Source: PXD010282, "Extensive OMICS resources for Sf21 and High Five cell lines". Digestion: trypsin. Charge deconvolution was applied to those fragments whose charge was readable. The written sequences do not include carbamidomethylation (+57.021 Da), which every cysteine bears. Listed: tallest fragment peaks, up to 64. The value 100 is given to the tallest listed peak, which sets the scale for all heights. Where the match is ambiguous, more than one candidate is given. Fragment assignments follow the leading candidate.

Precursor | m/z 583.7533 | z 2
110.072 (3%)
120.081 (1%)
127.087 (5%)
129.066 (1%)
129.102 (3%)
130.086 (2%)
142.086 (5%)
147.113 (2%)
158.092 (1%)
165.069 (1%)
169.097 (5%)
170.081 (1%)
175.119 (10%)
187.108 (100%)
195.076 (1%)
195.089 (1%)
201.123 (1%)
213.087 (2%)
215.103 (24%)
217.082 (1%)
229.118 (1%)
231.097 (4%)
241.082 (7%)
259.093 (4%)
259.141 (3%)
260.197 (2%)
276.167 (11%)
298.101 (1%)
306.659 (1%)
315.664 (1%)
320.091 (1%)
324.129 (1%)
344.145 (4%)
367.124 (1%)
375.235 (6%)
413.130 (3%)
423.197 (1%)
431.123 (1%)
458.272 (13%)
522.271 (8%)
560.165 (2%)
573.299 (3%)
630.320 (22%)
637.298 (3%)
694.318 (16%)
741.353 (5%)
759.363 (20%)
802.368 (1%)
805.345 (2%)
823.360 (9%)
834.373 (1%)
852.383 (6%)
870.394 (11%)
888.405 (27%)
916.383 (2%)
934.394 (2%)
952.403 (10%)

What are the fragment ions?
187.11 (a2), 888.41 (y8-CH4SO), 215.10 (b2), 630.32 (y6-CH4SO), 759.36 (y7-CH4SO), 694.32 (y6), 458.27 (y4-CH4SO), 276.17 (y2), 175.12 (y1), 952.40 (y8), 823.36 (y7), 522.27 (y4), 241.08 (internal EE-H2O), 375.24 (y3), 259.09 (internal EE), 344.15 (b3), 231.10 (internal EE-CO), 573.30 (y5-CH4SO), 259.14 (y2-NH3), 637.30 (y5), 934.39 (y8-H2O), 805.35 (y7-H2O), 320.09 (internal GDM(+15.99)), 201.12 (internal VT), 229.12 (internal VE), 158.09 (y1-NH3)

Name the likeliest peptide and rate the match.
DVEEGDM(+15.99)VTR
Probability: 0.99
Alternative assignments: nothing close

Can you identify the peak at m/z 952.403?
Ion: y8. m/z: 952.403. Corresponds to the last 8 residues (EEGDMVTR), charge 1+.

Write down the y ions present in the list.
y1, y2, y3, y4, y5, y6, y7 and y8.